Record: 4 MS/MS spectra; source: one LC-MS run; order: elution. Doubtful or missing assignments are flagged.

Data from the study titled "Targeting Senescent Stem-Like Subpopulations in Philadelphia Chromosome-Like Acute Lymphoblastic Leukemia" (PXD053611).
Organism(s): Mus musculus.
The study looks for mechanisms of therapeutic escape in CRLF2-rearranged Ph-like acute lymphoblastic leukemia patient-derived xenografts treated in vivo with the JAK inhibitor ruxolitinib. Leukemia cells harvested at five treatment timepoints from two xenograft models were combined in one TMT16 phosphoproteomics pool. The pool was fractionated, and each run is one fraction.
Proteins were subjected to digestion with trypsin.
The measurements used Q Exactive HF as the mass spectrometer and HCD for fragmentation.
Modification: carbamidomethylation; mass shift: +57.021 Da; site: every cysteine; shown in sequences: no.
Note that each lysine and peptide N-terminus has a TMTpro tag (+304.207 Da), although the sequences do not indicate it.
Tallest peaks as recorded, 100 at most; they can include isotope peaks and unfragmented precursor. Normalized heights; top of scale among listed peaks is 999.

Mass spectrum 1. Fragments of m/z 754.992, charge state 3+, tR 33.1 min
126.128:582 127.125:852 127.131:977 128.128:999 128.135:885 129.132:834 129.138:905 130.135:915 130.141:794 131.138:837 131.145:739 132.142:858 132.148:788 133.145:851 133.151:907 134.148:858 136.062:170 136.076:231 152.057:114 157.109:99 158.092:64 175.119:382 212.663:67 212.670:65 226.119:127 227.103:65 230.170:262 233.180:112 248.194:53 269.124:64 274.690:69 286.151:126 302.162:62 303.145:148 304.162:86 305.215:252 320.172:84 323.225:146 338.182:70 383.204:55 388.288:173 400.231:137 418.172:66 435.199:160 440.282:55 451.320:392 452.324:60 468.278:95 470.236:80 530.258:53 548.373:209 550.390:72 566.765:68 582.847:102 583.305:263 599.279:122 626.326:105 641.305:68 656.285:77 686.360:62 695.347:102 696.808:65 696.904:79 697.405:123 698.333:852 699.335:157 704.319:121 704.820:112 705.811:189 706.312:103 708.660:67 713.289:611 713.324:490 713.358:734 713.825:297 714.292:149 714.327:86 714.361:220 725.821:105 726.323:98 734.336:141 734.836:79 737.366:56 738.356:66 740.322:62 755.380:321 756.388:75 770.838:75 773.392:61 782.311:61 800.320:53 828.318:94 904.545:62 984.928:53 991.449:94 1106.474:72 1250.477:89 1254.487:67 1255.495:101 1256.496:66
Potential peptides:
* YDDYRDYDS[Phospho]PERER: firm
Modifications: phosphorylation on S9
Protein: RNA-binding protein 5 (Rbm5, Q91YE7)
Observed mass: 2261.954 Da
Matched peaks: [(175.119, "y1"), (304.162, "y2"), (686.360, "y5"), (468.278, "b1"), (583.305, "b2"), (698.333, "b3"), (566.765, "b6^2+"), (705.811, "b8^2+"), (157.109, "y1-18"), (158.092, "y1-17"), (286.151, "y2-18"), (734.336, "y11-98^2+"), (696.808, "b8-18^2+"), (740.322, "b9-98^2+"), (440.282, "a1"), (383.204, "PER internal"), (435.199, "DYR internal"), (136.076, "imm(Y)"), (305.215, "cleaved tag"), (126.128, "reporter"), (127.125, "reporter"), (127.131, "reporter"), (128.128, "reporter"), (128.135, "reporter"), (129.132, "reporter"), (129.138, "reporter"), (130.135, "reporter"), (130.141, "reporter"), (131.138, "reporter"), (131.145, "reporter"), (132.142, "reporter"), (132.148, "reporter"), (133.145, "reporter"), (133.151, "reporter"), (134.148, "reporter"), (699.335, "b3 iso1"), (706.312, "b8^2+ iso1"), (734.836, "y11-98^2+ iso1")]

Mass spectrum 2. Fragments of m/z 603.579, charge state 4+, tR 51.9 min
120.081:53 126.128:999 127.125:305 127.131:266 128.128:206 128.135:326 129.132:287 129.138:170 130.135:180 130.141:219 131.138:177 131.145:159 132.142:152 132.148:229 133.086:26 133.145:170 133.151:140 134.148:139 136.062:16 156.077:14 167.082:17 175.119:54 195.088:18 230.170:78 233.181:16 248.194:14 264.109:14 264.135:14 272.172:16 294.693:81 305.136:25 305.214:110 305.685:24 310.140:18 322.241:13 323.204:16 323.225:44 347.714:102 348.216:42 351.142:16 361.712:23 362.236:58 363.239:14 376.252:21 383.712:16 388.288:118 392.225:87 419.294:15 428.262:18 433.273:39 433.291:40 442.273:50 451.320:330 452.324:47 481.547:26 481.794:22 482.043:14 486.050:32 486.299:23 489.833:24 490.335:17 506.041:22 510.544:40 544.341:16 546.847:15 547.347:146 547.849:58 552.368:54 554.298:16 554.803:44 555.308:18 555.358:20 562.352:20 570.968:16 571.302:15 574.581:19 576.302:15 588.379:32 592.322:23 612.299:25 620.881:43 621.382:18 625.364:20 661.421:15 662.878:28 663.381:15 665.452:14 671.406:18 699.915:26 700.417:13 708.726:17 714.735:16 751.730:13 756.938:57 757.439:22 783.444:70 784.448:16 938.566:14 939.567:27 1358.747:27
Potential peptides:
* QKLDFTGNSS[Phospho]GHK: fair
* QKLDFTGNS[Phospho]SGHK: speculative
Same sequence; the site is what is uncertain.
Protein: Proliferation marker protein Ki-67 (Mki67, E9PVX6)
Observed mass: 2410.287 Da
Matched peaks (best match): [(451.320, "y1"), (588.379, "y2"), (294.693, "y2^2+"), (323.204, "y3^2+"), (433.273, "b1"), (433.291, "b2^2+"), (489.833, "b3^2+"), (547.347, "b4^2+"), (620.881, "b5^2+"), (671.406, "b6^2+"), (699.915, "b7^2+"), (756.938, "b8^2+"), (661.421, "KLD internal"), (120.081, "imm(F)"), (305.214, "cleaved tag"), (126.128, "reporter"), (127.125, "reporter"), (127.131, "reporter"), (128.128, "reporter"), (128.135, "reporter"), (129.132, "reporter"), (129.138, "reporter"), (130.135, "reporter"), (130.141, "reporter"), (131.138, "reporter"), (131.145, "reporter"), (132.142, "reporter"), (132.148, "reporter"), (133.145, "reporter"), (133.151, "reporter"), (134.148, "reporter"), (452.324, "y1 iso1"), (490.335, "b3^2+ iso1"), (547.849, "b4^2+ iso1"), (621.382, "b5^2+ iso1"), (700.417, "b7^2+ iso1"), (757.439, "b8^2+ iso1")]

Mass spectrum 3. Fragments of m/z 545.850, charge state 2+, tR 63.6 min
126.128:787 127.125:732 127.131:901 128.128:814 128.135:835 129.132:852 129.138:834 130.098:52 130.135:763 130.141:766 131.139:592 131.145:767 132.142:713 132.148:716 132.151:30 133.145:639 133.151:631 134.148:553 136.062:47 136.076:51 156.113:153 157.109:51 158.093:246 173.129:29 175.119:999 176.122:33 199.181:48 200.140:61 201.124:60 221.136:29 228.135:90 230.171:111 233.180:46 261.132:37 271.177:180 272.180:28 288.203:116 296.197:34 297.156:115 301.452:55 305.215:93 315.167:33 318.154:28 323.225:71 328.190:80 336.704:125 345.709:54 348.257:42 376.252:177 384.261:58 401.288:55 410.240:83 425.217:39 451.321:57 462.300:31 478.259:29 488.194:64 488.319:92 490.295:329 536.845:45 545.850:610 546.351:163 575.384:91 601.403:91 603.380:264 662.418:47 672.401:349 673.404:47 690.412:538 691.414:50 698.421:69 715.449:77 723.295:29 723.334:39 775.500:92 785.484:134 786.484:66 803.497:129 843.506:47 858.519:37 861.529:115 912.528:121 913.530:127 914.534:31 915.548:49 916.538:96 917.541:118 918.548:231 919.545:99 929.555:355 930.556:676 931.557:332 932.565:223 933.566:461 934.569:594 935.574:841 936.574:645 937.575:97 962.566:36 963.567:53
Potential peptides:
* ANLSLLR: firm
Modifications: only the fixed ones
Protein: Splicing factor, proline- and glutamine-rich (Sfpq, Q8VIJ6)
Observed mass: 1089.685 Da
Matched peaks: [(175.119, "y1"), (288.203, "y2"), (401.288, "y3"), (488.319, "y4"), (601.403, "y5"), (715.449, "y6"), (376.252, "b1"), (490.295, "b2"), (603.380, "b3"), (690.412, "b4"), (803.497, "b5"), (157.109, "y1-18"), (158.093, "y1-17"), (271.177, "y2-17"), (384.261, "y3-17"), (698.421, "y6-17"), (672.401, "b4-18"), (785.484, "b5-18"), (348.257, "a1"), (462.300, "a2"), (575.384, "a3"), (662.418, "a4"), (775.500, "a5"), (536.845, "prec-18^2+"), (545.850, "prec^2+"), (297.156, "NLS-18 internal"), (315.167, "NLS internal"), (305.215, "cleaved tag"), (126.128, "reporter"), (127.125, "reporter"), (127.131, "reporter"), (128.128, "reporter"), (128.135, "reporter"), (129.132, "reporter"), (129.138, "reporter"), (130.135, "reporter"), (130.141, "reporter"), (131.139, "reporter"), (131.145, "reporter"), (132.142, "reporter"), (132.148, "reporter"), (132.151, "reporter"), (133.145, "reporter"), (133.151, "reporter"), (134.148, "reporter"), (176.122, "y1 iso1"), (272.180, "y2-17 iso1"), (546.351, "prec^2+ iso1"), (673.404, "b4-18 iso1"), (691.414, "b4 iso1"), (786.484, "b5-18 iso1")]

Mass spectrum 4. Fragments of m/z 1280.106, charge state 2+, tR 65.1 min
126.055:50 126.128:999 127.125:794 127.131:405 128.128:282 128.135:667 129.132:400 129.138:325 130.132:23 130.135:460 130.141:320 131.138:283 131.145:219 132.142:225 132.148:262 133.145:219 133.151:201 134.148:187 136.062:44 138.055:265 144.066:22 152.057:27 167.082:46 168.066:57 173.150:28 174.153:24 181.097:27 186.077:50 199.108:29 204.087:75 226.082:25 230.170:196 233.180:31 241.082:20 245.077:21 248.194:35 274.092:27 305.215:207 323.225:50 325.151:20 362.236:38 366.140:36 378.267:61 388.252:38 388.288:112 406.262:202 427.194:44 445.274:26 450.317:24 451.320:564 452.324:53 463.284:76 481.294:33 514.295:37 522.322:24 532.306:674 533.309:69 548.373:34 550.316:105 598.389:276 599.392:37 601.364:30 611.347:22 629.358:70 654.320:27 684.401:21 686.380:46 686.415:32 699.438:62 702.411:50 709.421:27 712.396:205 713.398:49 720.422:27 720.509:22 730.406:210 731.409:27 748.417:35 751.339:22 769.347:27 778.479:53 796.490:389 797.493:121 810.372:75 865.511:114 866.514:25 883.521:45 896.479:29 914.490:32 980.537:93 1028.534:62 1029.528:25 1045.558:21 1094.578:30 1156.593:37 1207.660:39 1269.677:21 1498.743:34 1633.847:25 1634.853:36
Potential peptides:
* TGSPT[Phospho]PSNQLNDS[Phospho]PTFK: tentative
* TGS[Phospho]PTPSNQLNDS[Phospho]PTFK: speculative
* TGSPTPS[Phospho]NQLNDS[Phospho]PTFK: speculative
Same sequence; the site is what is uncertain.
Protein: Histone-lysine N-methyltransferase SETD2 (Setd2, E9Q5F9)
Observed mass: 2558.197 Da
Matched peaks (best match): [(451.320, "y1"), (598.389, "y2"), (699.438, "y3"), (796.490, "y4"), (406.262, "b1"), (463.284, "b2"), (550.316, "b3"), (778.479, "y4-18"), (865.511, "y5-98"), (980.537, "y6-98"), (1094.578, "y7-98"), (1207.660, "y8-98"), (1633.847, "y12-98"), (445.274, "b2-18"), (532.306, "b3-18"), (629.358, "b4-18"), (730.406, "b5-98"), (810.372, "b5-18"), (914.490, "b7-98"), (1028.534, "b8-98"), (1156.593, "b9-98"), (1269.677, "b10-98"), (1498.743, "b12-98"), (378.267, "a1"), (522.322, "a3"), (181.097, "PT-18 internal"), (199.108, "PT internal"), (427.194, "PSNQ internal"), (654.320, "PSNQLN internal"), (305.215, "cleaved tag"), (126.128, "reporter"), (127.125, "reporter"), (127.131, "reporter"), (128.128, "reporter"), (128.135, "reporter"), (129.132, "reporter"), (129.138, "reporter"), (130.132, "reporter"), (130.135, "reporter"), (130.141, "reporter"), (131.138, "reporter"), (131.145, "reporter"), (132.142, "reporter"), (132.148, "reporter"), (133.145, "reporter"), (133.151, "reporter"), (134.148, "reporter"), (452.324, "y1 iso1"), (533.309, "b3-18 iso1"), (599.392, "y2 iso1"), (731.409, "b5-98 iso1"), (797.493, "y4 iso1"), (866.514, "y5-98 iso1"), (1029.528, "b8-98 iso1"), (1634.853, "y12-98 iso1")]